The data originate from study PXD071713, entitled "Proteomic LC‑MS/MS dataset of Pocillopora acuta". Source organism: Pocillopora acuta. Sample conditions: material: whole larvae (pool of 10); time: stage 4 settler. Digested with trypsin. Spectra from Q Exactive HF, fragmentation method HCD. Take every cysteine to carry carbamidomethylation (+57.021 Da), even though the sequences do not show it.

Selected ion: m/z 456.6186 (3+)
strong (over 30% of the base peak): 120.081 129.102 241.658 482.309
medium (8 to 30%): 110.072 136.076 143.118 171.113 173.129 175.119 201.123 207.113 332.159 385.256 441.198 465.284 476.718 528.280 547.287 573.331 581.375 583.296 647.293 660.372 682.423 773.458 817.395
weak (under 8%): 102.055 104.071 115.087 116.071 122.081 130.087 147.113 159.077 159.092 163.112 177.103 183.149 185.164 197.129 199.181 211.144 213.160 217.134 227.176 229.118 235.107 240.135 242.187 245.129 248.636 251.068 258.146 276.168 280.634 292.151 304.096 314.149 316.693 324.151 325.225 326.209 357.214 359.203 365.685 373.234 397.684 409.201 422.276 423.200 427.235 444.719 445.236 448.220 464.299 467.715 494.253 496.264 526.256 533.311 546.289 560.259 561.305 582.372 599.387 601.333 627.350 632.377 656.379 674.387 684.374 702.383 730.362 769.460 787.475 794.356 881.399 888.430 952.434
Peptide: IKPFSLTVPPLR (high)
Modifications: none
Chemical formula: C66H110N16O15
Monoisotopic mass: 1366.8337 Da
Mass error: +0.2 ppm
Explained intensity: 36%
Cleavages seen: 7 of 11
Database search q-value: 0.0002
Measured neutral mass: 1366.834 Da
Fragment assignments:
120.081 imm F
175.119 y(1)
241.658 y(4)^2
242.187 b(2)
314.149 internal PFS-H2O
332.159 internal PFS
385.256 y(3)
464.299 y(4)-H2O
465.284 y(4)-NH3
482.309 y(4)
546.289 internal PFSLT
573.331 b(5)
581.375 y(5)
682.423 y(6)
769.460 b(7)-H2O
787.475 b(7)
Likely interfering peptide: VGFKDIIVASFSHM[Oxidation]TR (4+), giving y(2) 276.168, y(3) 423.200, b(5) 547.287, y(4) 560.259, y(5) 647.293, b(6) 660.372, b(7) 773.458, y(7) 881.399, y(8) 952.434